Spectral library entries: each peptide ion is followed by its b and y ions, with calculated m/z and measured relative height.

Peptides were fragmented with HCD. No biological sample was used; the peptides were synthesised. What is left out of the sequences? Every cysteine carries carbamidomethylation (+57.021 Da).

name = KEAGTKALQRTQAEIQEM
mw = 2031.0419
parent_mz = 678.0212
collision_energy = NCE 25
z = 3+
m/z intensidad asignación
150.058 25 y1
279.101 12 y2
407.159 6 y3
656.870 4 b12^2
673.840 5 y11^2
692.389 6 b13^2
756.910 48 b14^2
799.467 10 b8
813.452 81 b15^2
877.481 100 b16^2
942.003 41 b17^2
949.430 5 y8
952.481 7 y17^2

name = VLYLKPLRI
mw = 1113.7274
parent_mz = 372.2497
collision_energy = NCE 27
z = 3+
m/z intensidad asignación
213.160 8 b2
249.674 5 y4^2
288.203 2 y2
313.721 12 y5^2
370.263 4 y6^2
376.223 1 b3
401.287 3 y3
451.795 37 y7^2
498.340 100 y4
508.337 23 y8^2
626.435 47 y5
739.519 27 y6
902.582 3 y7

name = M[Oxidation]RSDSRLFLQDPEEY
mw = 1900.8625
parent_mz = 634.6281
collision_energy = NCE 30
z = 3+
m/z intensidad asignación
182.081 40 y1
311.124 3 y2
375.172 1 b6^2
431.714 1 b7^2
505.248 5 b8^2
506.203 5 b4
537.219 3 y4
561.790 7 b9^2
625.819 16 b10^2
683.333 100 b11^2
731.859 7 b12^2
796.380 53 b13^2
860.902 44 b14^2

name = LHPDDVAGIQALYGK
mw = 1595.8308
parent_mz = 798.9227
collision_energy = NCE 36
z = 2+
m/z intensidad asignación
147.113 7 y1
204.134 16 y2
251.150 100 b2
367.198 17 y3
480.282 5 y4
551.319 8 y5
578.257 3 b5
679.377 7 y6
805.384 5 b8
849.483 10 y8
918.468 4 b9
920.520 10 y9
1019.588 6 y10
1346.695 17 y13

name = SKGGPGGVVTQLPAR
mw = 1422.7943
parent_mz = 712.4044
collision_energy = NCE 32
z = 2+
m/z intensidad asignación
175.119 10 y1
216.134 27 b2
246.156 1 y2
271.140 16 b7^2
273.156 6 b3
330.177 14 b4
343.209 35 y3
456.293 14 y4
484.251 2 b6
541.273 2 b7
547.819 22 y11^2
576.330 7 y12^2
584.352 14 y5
604.841 8 y13^2
640.341 15 b8
668.888 28 y14^2
685.399 42 y6
739.410 6 b9
784.468 56 y7
883.536 16 y8
940.557 26 y9
968.516 5 b11
997.579 21 y10
1081.600 9 b12
1094.632 52 y11
1151.653 28 y12
1208.675 100 y13
1249.690 2 b14

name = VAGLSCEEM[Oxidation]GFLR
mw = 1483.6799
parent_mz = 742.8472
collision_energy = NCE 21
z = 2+
m/z intensidad asignación
171.113 17 b2
175.119 21 y1
228.134 35 b3
288.203 25 y2
341.218 37 b4
428.250 14 b5
435.271 5 y3
492.293 20 y4
529.226 5 y8^2
572.742 23 y9^2
588.281 5 b6
629.284 16 y10^2
639.328 15 y5
657.794 89 y11^2
693.313 44 y12^2
717.324 8 b7
768.371 19 y6
846.366 6 b8
897.413 19 y7
993.402 9 b9
1050.423 2 b10
1057.444 39 y8
1144.476 100 y9
1197.491 10 b11
1257.560 5 y10
1310.576 8 b12
1314.582 17 y11
1385.619 1 y12

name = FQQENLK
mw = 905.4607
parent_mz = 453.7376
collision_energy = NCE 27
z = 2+
m/z intensidad asignación
147.113 17 y1
260.197 11 y2
276.134 80 b2
316.174 1 y5^2
374.240 17 y3
380.203 19 y6^2
404.193 5 b3
503.282 22 y4
533.235 1 b4
631.341 100 y5
647.278 1 b5
759.400 21 y6

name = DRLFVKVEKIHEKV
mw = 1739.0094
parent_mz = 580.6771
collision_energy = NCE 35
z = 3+
m/z intensidad asignación
118.086 98 y1
246.181 66 y2
272.135 14 b2
375.224 19 y3
385.219 22 b3
429.763 29 b7^2
441.756 10 y7^2
491.290 17 y8^2
494.285 18 b8^2
512.283 34 y4
532.288 62 b4
558.332 19 b9^2
614.874 17 b10^2
625.367 20 y5
631.356 100 b5
683.404 45 b11^2
747.925 55 b12^2
753.462 16 y6
759.451 71 b6
882.504 30 y7
981.573 15 y8
987.562 13 b8